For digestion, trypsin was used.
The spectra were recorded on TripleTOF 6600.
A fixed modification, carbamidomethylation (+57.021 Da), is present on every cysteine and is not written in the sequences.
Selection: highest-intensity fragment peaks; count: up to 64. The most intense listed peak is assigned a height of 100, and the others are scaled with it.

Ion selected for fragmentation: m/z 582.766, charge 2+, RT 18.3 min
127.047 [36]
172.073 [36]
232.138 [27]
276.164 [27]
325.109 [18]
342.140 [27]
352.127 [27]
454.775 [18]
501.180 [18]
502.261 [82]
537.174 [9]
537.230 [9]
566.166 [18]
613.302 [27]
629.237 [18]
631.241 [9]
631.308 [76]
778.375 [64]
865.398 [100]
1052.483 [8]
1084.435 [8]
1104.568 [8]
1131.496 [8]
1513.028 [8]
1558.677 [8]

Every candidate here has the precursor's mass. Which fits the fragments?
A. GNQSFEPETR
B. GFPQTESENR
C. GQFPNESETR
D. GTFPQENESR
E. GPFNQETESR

Answer: A
Number of matched b and y ions: 6 for A, 0 for B, 1 for C, 0 for D and 0 for E.

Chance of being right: 99%
Fragment assignments: 172.07 -> b2, 276.16 -> y2, 502.26 -> y4, 613.30 -> y5-18, 631.31 -> y5, 778.38 -> y6, 865.40 -> y7